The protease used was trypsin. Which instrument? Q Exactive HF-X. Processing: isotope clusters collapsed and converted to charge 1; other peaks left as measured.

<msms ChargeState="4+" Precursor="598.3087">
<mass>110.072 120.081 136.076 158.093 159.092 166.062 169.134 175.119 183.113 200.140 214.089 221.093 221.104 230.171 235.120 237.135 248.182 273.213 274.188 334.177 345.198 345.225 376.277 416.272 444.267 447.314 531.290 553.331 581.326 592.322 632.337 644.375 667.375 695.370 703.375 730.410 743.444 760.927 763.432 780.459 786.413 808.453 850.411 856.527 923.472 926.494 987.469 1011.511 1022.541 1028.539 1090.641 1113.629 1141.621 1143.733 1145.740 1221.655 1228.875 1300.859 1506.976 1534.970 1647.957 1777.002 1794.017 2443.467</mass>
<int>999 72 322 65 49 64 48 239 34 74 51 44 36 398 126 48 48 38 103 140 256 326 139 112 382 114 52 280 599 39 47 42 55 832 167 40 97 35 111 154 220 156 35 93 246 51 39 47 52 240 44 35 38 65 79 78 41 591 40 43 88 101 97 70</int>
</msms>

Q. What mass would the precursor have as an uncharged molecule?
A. 2389.206 Da [(m/z − 1.00728) × 4].

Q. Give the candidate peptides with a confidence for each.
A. (tmt)-DVHNIYGLYVHM(ox)ATADGLR
Probability correct: 0.99

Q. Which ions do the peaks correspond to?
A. 110.07 imm. H, 136.08 imm. Y, 158.09 y1-NH3+, 175.12 y1+, 221.09 YG internal, 230.17 whole tag, 237.14 VH internal, 334.18 IYG internal, 345.20 b1+, 345.23 y3+, 416.27 a2+, 444.27 b2+, 531.29 y5+, 553.33 a3+, 581.33 b3+, 632.34 y6+, 667.38 a4+, 695.37 b4+, 703.38 y7+, 780.46 a5+, 786.41 y8-CH4SO+, 808.45 b5+, 850.41 y8+, 923.47 y9-CH4SO+, 987.47 y9+, 1011.51 b7-NH3+, 1022.54 y10-CH4SO+, 1028.54 b7+, 1113.63 a8+, 1141.62 b8+

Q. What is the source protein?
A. Neutral alpha-glucosidase AB (GANAB, Q14697), residues 570 to 588.

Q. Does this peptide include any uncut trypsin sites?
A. None.